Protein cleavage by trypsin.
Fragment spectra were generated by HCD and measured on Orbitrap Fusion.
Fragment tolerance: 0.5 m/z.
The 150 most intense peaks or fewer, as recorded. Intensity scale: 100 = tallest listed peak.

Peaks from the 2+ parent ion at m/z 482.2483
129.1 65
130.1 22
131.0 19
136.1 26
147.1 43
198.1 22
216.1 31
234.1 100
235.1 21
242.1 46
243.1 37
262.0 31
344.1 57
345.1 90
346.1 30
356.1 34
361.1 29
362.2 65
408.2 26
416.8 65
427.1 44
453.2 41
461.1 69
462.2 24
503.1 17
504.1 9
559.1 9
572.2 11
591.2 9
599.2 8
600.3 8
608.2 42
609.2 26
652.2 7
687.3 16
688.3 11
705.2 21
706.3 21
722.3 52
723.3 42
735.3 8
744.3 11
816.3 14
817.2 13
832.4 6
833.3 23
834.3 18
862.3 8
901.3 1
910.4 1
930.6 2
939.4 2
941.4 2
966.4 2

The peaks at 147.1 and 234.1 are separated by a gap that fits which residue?
Here the gap is 87.0, a match for serine (S) with its residue mass of 87.0.

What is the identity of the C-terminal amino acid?
Residue: lysine (K).

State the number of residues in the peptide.
It contains 8 residues.

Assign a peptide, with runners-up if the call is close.
[+42.0106]-AQNFVQSK (high, 99%)

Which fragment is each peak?
y1-H2O 129.1, y1 147.1, y2 234.1, b2 242.1, b3 356.1, y3 362.2, y4 461.1, y4 M+1 462.2, b4 503.1, y5 608.2, y6 722.3, y7-H2O 832.4, y7-NH3 833.3

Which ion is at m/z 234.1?
The m/z 234.1 peak is y2, meaning the last 2 residues (SK), charge 1+.

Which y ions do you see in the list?
y1, y2, y3, y4, y5 and y6.